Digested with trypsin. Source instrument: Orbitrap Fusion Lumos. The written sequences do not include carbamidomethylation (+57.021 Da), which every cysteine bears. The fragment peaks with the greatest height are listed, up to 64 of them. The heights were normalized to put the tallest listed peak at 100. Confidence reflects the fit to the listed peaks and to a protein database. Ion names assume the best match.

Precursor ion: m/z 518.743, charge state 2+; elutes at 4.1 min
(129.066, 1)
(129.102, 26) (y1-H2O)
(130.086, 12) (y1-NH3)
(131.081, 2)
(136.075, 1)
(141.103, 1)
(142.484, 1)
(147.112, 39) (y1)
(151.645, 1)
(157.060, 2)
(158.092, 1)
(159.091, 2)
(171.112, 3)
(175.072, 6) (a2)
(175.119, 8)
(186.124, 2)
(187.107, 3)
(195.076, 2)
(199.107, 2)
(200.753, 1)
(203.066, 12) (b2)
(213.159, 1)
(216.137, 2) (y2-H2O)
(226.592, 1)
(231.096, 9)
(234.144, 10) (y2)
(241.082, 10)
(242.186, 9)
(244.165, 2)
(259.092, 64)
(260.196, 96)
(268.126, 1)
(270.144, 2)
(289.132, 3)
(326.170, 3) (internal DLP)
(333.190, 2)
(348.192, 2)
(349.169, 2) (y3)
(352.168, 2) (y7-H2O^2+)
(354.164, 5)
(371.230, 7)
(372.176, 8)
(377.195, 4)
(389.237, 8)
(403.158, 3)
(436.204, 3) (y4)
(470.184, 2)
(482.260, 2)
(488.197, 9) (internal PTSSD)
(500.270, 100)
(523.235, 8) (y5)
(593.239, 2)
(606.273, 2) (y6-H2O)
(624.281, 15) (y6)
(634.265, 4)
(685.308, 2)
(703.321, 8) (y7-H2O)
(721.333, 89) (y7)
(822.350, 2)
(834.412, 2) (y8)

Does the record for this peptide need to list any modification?
No.

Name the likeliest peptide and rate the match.
SDLPTSSDSK [confident]